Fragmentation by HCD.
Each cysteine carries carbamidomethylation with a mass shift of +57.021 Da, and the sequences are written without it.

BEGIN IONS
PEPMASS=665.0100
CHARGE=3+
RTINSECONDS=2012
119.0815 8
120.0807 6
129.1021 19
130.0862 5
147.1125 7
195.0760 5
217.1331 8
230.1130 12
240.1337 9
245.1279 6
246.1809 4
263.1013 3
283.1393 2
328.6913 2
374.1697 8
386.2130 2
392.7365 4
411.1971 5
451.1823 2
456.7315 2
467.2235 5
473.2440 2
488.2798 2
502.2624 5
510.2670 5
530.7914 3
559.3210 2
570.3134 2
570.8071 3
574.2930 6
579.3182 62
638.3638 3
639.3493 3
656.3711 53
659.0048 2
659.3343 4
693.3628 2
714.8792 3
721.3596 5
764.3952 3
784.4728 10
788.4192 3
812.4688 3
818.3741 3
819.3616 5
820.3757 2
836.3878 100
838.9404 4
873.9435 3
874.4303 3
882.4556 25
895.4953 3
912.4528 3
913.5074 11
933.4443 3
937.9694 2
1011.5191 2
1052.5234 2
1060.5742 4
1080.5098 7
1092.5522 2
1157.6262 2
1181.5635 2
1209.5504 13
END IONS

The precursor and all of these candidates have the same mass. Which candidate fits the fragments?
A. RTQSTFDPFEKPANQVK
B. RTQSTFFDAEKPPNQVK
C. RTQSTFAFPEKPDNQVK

Answer: A (RTQSTFDPFEKPANQVK). b and y ion matches: 22 for A, 8 for B and 8 for C.

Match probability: 99%
Matched peaks:
Imm-F: 120.0807
y1-H2O: 129.1021
y1-NH3: 130.0862
y1: 147.1125
PF-CO internal: 217.1331
TQ internal: 230.1130
PF internal: 245.1279
y2: 246.1809
FD internal: 263.1013
PAN internal: 283.1393
y6++: 328.6913
PFE internal: 374.1697
b3: 386.2130
y7++: 392.7365
PANQ internal: 411.1971
STFD internal: 451.1823
b8++: 467.2235
b4: 473.2440
y4: 488.2798
PFEK internal: 502.2624
PANQV internal: 510.2670
y9++: 530.7914
y5: 559.3210
y10-H2O++: 570.3134
y10-NH3++: 570.8071
b5: 574.2930
y10++: 579.3182
y6-NH3: 639.3493
y6: 656.3711
p-H2O+++: 659.0048
p-NH3+++: 659.3343
a6: 693.3628
b6: 721.3596
y7: 784.4728
b7-H2O: 818.3741
b7-NH3: 819.3616
b7: 836.3878
y8-H2O: 895.4953
y8: 913.5074
b8: 933.4443
y9: 1060.5742
b9: 1080.5098
y10: 1157.6262
a10: 1181.5635
b10: 1209.5504